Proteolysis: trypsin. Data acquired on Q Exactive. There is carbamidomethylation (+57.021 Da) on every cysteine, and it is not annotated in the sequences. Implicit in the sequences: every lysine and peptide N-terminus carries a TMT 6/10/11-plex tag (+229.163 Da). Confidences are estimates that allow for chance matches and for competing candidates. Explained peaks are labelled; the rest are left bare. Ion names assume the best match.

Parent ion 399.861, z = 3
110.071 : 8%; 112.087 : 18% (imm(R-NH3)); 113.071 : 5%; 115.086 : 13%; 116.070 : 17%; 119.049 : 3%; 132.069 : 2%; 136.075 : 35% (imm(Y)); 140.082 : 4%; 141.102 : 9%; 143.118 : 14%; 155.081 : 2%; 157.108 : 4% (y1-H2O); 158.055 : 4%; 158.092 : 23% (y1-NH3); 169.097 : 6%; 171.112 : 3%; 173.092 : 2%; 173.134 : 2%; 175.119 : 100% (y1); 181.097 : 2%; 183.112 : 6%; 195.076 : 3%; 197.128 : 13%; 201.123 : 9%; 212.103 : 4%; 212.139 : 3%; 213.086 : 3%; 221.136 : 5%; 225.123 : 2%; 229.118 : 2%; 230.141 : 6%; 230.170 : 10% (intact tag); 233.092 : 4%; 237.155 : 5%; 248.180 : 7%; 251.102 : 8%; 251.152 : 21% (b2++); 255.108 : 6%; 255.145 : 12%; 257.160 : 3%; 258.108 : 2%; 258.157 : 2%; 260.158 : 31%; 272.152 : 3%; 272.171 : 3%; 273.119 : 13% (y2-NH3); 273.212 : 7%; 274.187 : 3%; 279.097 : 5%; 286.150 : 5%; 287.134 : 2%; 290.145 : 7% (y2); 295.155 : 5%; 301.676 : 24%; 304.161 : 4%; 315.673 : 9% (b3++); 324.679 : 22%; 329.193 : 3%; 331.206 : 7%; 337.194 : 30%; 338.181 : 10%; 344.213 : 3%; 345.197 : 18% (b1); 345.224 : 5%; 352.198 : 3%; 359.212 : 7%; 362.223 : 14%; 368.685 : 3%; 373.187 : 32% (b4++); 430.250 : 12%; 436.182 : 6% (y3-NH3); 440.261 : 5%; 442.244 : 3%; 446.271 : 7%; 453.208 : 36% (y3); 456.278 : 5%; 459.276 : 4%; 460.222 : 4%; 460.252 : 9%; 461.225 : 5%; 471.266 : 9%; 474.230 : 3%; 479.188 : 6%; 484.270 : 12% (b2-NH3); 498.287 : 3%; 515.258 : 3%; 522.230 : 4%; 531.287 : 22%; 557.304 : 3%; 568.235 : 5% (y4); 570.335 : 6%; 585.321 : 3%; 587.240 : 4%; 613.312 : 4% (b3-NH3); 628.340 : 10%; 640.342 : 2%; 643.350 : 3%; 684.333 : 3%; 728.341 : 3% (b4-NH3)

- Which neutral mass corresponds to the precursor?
  Subtract 1.00728 from the m/z and multiply the result by 3: 1196.561 Da.

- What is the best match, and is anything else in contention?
  #1 DREN[Deamidated]YDR, 0.99

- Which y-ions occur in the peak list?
  y1, y2, y3 and y4.

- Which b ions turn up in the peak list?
  b1, b2, b3 and b4.

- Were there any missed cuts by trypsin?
  1 in total, after R2.